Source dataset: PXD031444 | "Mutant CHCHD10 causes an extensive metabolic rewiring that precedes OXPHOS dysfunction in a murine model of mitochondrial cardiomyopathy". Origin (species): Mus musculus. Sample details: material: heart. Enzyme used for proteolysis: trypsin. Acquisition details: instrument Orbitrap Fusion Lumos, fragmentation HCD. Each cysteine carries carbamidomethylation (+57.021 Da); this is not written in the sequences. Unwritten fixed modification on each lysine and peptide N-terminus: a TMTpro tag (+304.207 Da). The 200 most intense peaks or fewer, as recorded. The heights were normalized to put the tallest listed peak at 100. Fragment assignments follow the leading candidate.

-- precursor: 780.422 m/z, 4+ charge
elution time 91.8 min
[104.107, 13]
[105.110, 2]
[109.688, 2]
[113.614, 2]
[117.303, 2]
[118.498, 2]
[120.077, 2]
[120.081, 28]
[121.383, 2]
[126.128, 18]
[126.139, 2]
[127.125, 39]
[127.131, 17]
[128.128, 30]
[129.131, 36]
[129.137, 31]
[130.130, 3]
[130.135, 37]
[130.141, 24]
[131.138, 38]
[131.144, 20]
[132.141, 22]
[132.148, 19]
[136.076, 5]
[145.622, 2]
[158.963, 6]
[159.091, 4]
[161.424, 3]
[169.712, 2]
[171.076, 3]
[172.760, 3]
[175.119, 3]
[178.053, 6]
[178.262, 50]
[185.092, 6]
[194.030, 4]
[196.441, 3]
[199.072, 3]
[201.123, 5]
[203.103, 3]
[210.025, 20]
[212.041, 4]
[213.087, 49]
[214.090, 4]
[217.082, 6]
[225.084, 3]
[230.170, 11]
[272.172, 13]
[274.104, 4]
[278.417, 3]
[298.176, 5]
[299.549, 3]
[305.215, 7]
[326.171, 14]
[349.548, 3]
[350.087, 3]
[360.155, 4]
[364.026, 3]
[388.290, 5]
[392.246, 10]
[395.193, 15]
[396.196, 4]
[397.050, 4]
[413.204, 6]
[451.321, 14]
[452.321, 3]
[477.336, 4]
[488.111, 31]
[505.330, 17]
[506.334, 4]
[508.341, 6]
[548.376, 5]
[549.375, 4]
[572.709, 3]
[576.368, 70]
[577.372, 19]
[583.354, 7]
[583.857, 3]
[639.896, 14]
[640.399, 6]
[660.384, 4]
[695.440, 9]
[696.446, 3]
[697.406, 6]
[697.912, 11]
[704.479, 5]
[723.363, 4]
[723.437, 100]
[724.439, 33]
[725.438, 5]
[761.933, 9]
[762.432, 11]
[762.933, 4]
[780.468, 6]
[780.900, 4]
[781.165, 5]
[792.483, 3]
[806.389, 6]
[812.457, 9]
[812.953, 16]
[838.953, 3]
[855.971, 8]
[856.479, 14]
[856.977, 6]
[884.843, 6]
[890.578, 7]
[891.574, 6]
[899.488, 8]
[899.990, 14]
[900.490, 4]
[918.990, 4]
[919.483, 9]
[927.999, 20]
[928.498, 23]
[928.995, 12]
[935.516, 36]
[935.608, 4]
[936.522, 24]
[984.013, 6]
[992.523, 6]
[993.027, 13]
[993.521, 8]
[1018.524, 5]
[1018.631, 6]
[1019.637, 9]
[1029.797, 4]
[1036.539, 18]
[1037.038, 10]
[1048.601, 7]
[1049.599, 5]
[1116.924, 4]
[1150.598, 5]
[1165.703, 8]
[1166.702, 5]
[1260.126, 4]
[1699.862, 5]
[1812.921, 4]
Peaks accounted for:
m/z 723.437: b4
m/z 576.368: b3
m/z 213.087: internal PD
m/z 127.125: reporter ion
m/z 131.138: reporter ion
m/z 130.135: reporter ion
m/z 129.131: reporter ion
m/z 935.516: b6
m/z 724.439: b4 iso1
m/z 129.137: reporter ion
m/z 128.128: reporter ion
m/z 120.081: imm(F)
m/z 130.141: reporter ion
m/z 936.522: b6 iso1
m/z 928.498: y14 2+ iso1
m/z 132.141: reporter ion
m/z 131.144: reporter ion
m/z 927.999: y14 2+
m/z 577.372: b3 iso1
m/z 132.148: reporter ion
m/z 126.128: reporter ion
m/z 505.330: b2
m/z 127.131: reporter ion
m/z 812.953: y11 2+ iso1
m/z 326.171: internal PDL
m/z 899.990: y13 2+ iso1
m/z 856.479: y12 2+ iso1
m/z 639.896: y8 2+
m/z 272.172: y2
m/z 993.027: y15 2+ iso1
m/z 928.995: y14 2+ iso2
m/z 762.432: y10 2+ iso1
m/z 392.246: b1
m/z 812.457: y11 2+
m/z 919.483: y14-NH3 2+
m/z 695.440: a4
m/z 761.933: y10 2+
m/z 899.488: y13 2+
m/z 993.521: y15 2+ iso2
m/z 1165.703: y7
m/z 855.971: y12 2+
m/z 890.578: y5
m/z 1048.601: b7
m/z 305.215: intact tag
m/z 583.354: y7 2+
m/z 413.204: internal PDLS
m/z 217.082: internal SE
m/z 640.399: y8 2+ iso1
m/z 697.406: y9 2+
m/z 856.977: y12 2+ iso2
m/z 1018.631: y6
m/z 992.523: y15 2+
m/z 185.092: internal PD-CO
m/z 891.574: y5 iso1
m/z 984.013: y15-NH3 2+
m/z 1166.702: y7 iso1
m/z 201.123: internal LS
m/z 704.479: y3
m/z 1049.599: b7 iso1
m/z 725.438: b4 iso2
m/z 548.376: a3
m/z 214.090: internal PD iso1
m/z 506.334: b2 iso1
m/z 762.933: y10 2+ iso2
m/z 477.336: a2
m/z 900.490: y13 2+ iso2
m/z 918.990: y14-H2O 2+
m/z 360.155: internal FPD
m/z 274.104: internal SEG
m/z 175.119: y1
m/z 696.446: a4 iso1
m/z 583.857: y7 2+ iso1
m/z 130.130: reporter ion
m/z 199.072: internal SE-H2O
Proposed peptide: SLAFPDLSEGSSTEDLFQSVKPR
ID confidence: 99%
PTMs: only the fixed ones; Chemical formula: C126[13C]14H222N30[15N]4O45; Calculated monoisotopic mass: 3117.6479 Da; Matched intensity: 74%; Bond coverage: 20 of 22; Protein: WASH complex subunit 2 (Washc2, Q6PGL7); Residues: 1162-1184; Order not fixed by the main ion series: P5-D6, S19-V20